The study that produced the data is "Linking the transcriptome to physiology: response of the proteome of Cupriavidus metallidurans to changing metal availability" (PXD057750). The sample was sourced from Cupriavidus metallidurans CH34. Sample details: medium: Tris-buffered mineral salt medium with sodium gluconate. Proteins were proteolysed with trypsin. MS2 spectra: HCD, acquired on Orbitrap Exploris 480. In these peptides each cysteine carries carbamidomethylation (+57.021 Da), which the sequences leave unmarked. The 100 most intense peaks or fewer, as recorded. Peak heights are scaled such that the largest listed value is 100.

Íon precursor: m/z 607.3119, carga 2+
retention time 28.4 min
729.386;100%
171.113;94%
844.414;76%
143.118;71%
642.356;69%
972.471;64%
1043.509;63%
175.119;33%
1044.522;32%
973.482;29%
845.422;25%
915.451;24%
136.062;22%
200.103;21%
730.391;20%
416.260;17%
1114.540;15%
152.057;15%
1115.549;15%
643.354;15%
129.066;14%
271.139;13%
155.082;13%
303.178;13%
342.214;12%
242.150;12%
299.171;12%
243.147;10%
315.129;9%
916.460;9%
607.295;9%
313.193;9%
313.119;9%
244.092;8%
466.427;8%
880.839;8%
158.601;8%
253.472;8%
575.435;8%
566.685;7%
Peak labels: AG internal at 129.066 | a2 at 143.118 | b2 at 171.113 | y1 at 175.119 | AAG internal at 200.103 | b3 at 242.150 | GAD internal at 244.092 | AAGA internal at 271.139 | b4 at 299.171 | y2 at 303.178 | AGAD internal at 315.129 | y3 at 416.260 | y5 at 642.356 | y5 isotope at 643.354 | y6 at 729.386 | y6 isotope at 730.391 | y7 at 844.414 | y7 isotope at 845.422 | y8 at 915.451 | y8 isotope at 916.460 | y9 at 972.471 | y9 isotope at 973.482 | y10 at 1043.509 | y11 at 1114.540 | y11 isotope at 1115.549
Rank 1: VAAGADSPEIQR (firm)
Molecular formula: C50H84N16O19 | Monoisotopic mass: 1212.6099 Da | Precursor mass error: -0.5 ppm | Species: Cupriavidus metallidurans | Stretches of unproven order: P8-E9